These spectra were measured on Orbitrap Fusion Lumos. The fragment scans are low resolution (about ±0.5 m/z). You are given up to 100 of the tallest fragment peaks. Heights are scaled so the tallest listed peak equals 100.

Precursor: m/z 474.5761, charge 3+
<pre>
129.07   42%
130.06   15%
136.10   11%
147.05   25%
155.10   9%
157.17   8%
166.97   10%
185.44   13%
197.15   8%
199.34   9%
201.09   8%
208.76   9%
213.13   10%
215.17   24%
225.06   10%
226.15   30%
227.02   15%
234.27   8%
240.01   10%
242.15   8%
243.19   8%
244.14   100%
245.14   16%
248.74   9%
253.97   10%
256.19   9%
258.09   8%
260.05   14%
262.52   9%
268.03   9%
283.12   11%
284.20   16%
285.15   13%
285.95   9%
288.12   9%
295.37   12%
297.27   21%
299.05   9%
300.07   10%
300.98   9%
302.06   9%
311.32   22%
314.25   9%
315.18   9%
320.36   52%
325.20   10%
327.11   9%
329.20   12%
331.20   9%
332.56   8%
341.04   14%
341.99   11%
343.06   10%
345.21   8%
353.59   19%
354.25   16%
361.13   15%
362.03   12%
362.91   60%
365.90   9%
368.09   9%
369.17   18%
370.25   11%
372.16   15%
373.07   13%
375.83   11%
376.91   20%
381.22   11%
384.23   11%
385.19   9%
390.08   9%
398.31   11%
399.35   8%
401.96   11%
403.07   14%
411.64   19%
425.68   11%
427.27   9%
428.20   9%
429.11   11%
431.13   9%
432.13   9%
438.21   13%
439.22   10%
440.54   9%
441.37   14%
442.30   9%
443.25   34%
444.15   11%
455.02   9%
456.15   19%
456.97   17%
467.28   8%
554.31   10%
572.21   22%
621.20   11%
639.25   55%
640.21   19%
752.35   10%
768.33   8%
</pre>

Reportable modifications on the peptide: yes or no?
Yes, it carries phosphorylation on S4.

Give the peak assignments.
129.07 [a1 or y1-H2O], 147.05 [y1], 226.15 [y2-H2O], 234.27 [b4-H3PO4(2+)], 244.14 [y2], 315.18 [y3], 320.36 [b6-H3PO4(2+)], 369.17 [b6(2+)], 372.16 [y4], 381.22 [b3-NH3], 398.31 [b3], 425.68 [b7(2+)], 443.25 [y5], 444.15 [y5 isotope], 467.28 [b4-H3PO4], 572.21 [y6], 639.25 [b6-H3PO4], 640.21 [b6-H3PO4 isotope], 752.35 [b7-H3PO4]

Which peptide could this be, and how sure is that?
RKLS[+79.9663]GDLEAGAPK - very high

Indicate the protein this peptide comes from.
Treacle protein (Tcof1, O08784), residues 1188 to 1200.

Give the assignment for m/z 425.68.
The ion b7(2+) accounts for m/z 425.68: the first 7 residues (RKLSGDL), charge 2+.

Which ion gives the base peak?
Peak m/z 244.14 -> y2: the last 2 residues (PK), charge 1+.

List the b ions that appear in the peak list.
b3, b6 and b7.